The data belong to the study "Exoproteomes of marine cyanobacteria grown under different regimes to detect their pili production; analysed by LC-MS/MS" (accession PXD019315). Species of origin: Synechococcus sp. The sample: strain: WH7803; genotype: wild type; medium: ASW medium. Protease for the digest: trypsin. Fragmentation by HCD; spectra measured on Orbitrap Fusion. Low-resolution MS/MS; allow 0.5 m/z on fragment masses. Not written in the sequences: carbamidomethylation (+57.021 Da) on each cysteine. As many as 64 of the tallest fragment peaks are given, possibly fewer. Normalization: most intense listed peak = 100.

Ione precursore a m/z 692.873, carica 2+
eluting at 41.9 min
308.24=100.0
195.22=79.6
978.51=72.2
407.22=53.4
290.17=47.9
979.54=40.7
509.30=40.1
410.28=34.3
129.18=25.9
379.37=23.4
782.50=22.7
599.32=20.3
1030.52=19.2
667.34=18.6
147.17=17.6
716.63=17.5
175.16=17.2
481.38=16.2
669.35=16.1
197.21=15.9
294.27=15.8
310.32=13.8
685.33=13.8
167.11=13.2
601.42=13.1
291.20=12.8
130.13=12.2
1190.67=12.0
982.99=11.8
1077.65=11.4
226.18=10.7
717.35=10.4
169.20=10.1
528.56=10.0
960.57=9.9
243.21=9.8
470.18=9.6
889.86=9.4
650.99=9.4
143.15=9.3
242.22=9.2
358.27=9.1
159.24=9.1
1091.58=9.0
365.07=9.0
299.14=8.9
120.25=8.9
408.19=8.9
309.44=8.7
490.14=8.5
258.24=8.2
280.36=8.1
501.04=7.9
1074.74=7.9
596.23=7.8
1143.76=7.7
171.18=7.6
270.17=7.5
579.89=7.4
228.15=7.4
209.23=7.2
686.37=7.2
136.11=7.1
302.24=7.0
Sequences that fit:
1) HGLVPVLCGSAFK: high, 99%
Molecular formula: C63H101N17O16S
Explained intensity: 60%
Observed mass: 1383.731 Da
Residues whose order the peaks leave open: H1-G2, P5-V6, G9-A11
Labelled peaks:
147.17  y1+
294.27  y2+
509.30  y5+
669.35  y6+
782.50  y7+
978.51  y9+
1077.65  y10+
1190.67  y11+
596.23  y11++
195.22  b2+
308.24  b3+
407.22  b4+
302.24  b6++
716.63  b7+
1091.58  b11+
129.18  y1-H2O+
960.57  y9-H2O+
290.17  b3-H2O+
167.11  a2+
280.36  a3+
379.37  a4+
120.25  imm(F)
408.19  b4+ isotope
979.54  y9+ isotope